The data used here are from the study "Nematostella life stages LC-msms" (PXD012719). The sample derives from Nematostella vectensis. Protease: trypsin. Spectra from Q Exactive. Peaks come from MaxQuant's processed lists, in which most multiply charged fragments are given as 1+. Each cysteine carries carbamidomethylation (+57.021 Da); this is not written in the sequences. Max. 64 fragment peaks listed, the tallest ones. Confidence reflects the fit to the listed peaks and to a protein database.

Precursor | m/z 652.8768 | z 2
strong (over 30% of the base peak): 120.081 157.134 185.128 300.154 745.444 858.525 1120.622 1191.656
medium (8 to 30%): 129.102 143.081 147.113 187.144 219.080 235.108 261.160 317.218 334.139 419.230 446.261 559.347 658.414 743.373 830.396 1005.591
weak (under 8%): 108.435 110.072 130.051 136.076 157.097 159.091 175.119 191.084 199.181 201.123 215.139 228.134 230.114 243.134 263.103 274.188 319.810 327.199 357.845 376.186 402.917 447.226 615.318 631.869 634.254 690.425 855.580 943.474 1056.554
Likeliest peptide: IADFLSVLEGLK (prob. 0.99)
Modifications: none | Chemical formula: C61H101N13O18 | Theoretical neutral mass: 1303.7388 Da | Intensity explained: 80% | Bond coverage: 10 of 11 | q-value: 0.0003
Peak annotations: 120.08 F immonium; 129.10 y1-H2O; 147.11 y1; 157.13 a2; 185.13 b2; 201.12 int. LS; 215.14 int. LE-CO; 235.11 int. DF-CO; 243.13 int. LE; 261.16 int. FL; 263.10 int. DF; 300.15 b3; 317.22 y3; 334.14 int. ADF; 376.19 int. DFL; 419.23 a4; 446.26 y4; 447.23 b4; 559.35 y5; 658.41 y6; 745.44 y7; 858.53 y8; 1005.59 y9; 1120.62 y10; 1191.66 y11